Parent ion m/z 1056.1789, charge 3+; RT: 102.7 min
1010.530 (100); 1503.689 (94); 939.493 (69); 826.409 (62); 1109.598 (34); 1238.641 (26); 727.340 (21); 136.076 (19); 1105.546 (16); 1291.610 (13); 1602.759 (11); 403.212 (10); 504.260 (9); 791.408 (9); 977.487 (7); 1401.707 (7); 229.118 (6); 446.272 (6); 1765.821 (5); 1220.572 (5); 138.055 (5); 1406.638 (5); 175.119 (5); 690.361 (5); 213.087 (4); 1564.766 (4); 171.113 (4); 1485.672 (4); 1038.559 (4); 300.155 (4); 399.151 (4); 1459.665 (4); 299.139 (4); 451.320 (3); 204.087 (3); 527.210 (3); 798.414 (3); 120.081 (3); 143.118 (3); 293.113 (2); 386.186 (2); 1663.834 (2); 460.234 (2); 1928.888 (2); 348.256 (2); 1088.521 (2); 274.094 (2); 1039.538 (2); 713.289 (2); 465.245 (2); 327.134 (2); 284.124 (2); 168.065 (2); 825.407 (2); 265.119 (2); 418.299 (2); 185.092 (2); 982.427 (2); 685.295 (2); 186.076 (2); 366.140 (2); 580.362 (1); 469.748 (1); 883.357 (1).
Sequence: [TMTpro]-C[Carbamidomethyl]FDVLAVEYYVPDADQWTSVTPMR 0.99
Monoisotopic mass: 3165.5112 Da
Precursor mass error: +1.2 ppm
Share of listed intensity explained: 93%
Bonds covered: 20 of 23
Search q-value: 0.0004
Order not shown by the fragments: F2-D3, S19-V20, P22-M23
Marked peaks: 120.081: imm F, 136.076: imm Y, 143.118: internal-AV-CO, 171.113: internal-AV, 175.119: y(1), 185.092: internal-PD-CO, 213.087: internal-PD, 229.118: internal-VE, 265.119: internal-EY-CO, 284.124: internal-PDA, 293.113: internal-EY, 299.139: internal-YY-CO, 300.155: internal-AVE, 327.134: internal-YY, 386.186: y(3)-NH3, 399.151: internal-PDAD, 403.212: y(3), 465.245: b(1), 504.260: y(4), 527.210: internal-PDADQ, 690.361: y(6), 713.289: internal-PDADQW, 727.340: b(3), 791.408: y(7), 798.414: a(4), 826.409: b(4), 939.493: b(5), 977.487: y(8), 1010.530: b(6), 1088.521: y(9)-NH3, 1105.546: y(9), 1109.598: b(7), 1220.572: y(10), 1238.641: b(8), 1291.610: y(11), 1401.707: b(9), 1406.638: y(12), 1485.672: y(13)-H2O, 1503.689: y(13), 1564.766: b(10), 1602.759: y(14), 1663.834: b(11), 1765.821: y(15), 1928.888: y(16)

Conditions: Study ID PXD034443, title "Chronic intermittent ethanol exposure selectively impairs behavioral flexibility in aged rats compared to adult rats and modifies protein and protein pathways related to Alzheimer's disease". Species sampled: Rattus norvegicus. Sample details: material: hippocampus; time: aged (70 weeks old at start); tmt mix: ethanol gavage and water gavage rats; fraction: 2. Digest: trypsin. Instrument used: Q Exactive HF.